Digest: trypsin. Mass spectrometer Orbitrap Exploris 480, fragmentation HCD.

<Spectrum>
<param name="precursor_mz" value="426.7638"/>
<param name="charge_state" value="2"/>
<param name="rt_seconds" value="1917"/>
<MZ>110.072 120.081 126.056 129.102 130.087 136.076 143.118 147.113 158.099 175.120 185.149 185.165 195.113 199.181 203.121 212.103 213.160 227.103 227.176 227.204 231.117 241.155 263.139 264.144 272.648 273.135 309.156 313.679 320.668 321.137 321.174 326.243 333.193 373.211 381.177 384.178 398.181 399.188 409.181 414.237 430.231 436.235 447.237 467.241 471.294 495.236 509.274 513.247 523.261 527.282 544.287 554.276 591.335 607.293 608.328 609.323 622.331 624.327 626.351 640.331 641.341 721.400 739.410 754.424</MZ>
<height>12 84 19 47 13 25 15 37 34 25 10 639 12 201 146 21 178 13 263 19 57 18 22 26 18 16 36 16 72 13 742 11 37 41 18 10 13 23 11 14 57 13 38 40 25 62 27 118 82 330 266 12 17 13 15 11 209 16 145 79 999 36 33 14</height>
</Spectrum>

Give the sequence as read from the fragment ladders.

The precursor has m/z 426.7638 and charge 2+, which gives a neutral mass of 851.513 Da.

y series, reading in from the C-terminus, initial value water plus a proton (19.018):
y1 147.113: +128.095 = K
y3 373.211: +226.098 = maybe E + P; order not shown
y4 430.231: +57.020 = G
y5 527.282: +97.051 = P
y6 626.351: +99.069 = V
Interval from the last y ion to the full peptide (MH+): 226.17 = perhaps L/I + L/I

With a proton (1.007) as the starting point, the b ladder from the N-terminus reads:
b2 227.176: +226.169 = perhaps L/I + L/I
b3 326.243: +99.067 = V

These singly charged ions give only part of the sequence: <gap 226.169>VPG<gap 226.098>K.

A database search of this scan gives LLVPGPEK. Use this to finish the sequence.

LL accounts for the 226.169 gap (calc. 226.168).
PE accounts for the 226.098 gap (calc. 226.095).
The whole peptide comes to 851.512 Da, against 851.513 measured.

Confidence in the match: secure
Peak labels: 129.102 [y1-H2O], 130.087 [y1-NH3], 147.113 [y1], 199.181 [a2], 227.176 [b2], 264.144 [y5(2+)], 313.679 [y6(2+)], 326.243 [b3], 373.211 [y3], 381.177 [internal PGPE], 430.231 [y4], 509.274 [y5-H2O], 527.282 [y5], 609.323 [y6-NH3], 626.351 [y6]